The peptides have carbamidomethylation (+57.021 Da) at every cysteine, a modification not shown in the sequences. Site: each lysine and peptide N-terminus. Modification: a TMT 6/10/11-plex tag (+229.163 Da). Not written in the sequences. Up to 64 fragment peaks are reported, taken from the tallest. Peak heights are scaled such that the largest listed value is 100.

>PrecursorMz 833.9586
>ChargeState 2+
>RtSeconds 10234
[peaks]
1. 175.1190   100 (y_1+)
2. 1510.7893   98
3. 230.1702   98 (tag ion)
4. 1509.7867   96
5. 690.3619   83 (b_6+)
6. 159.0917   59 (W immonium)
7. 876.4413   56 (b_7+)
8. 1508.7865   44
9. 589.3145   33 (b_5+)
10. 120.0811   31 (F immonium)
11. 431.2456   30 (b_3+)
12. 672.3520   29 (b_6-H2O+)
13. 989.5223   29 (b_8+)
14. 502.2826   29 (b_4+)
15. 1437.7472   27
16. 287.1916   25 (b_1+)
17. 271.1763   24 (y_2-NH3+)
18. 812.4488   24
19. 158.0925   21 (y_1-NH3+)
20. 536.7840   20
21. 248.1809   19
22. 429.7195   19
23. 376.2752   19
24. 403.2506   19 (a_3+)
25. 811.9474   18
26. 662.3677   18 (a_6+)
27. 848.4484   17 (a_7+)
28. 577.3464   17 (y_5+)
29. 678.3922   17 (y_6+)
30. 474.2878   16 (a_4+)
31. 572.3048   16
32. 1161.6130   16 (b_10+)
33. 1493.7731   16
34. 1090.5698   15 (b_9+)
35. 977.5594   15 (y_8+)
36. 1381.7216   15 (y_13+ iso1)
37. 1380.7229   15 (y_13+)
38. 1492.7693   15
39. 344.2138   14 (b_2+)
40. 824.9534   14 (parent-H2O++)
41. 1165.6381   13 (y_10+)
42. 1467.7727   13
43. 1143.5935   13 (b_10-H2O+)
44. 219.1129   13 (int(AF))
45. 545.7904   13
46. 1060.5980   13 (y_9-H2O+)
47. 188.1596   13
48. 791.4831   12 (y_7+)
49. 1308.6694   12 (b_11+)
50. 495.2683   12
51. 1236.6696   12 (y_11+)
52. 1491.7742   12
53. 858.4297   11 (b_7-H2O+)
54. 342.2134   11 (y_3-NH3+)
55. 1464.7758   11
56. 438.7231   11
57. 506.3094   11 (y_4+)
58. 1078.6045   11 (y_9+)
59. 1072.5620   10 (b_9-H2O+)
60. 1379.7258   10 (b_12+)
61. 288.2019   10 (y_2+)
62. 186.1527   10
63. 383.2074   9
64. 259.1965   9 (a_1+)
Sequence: GGSASTWLTAFALR [0.99]
Elemental formula: C73[13C]4H120N19[15N]O21
Precursor mass error: -0.9 ppm
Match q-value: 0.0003
Species: Homo sapiens

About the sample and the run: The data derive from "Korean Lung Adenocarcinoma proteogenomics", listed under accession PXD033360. Organism of origin: Homo sapiens. Sample details: material: lung tissue; clinical group: never-smoker lung adenocarcinoma without EGFR or ALK alteration; extract: tryptic peptides, high-pH reversed-phase fraction, global proteome; fraction: 23. Peptides were generated by digestion with trypsin. Peptides were fragmented with HCD and the spectra were recorded on Q Exactive.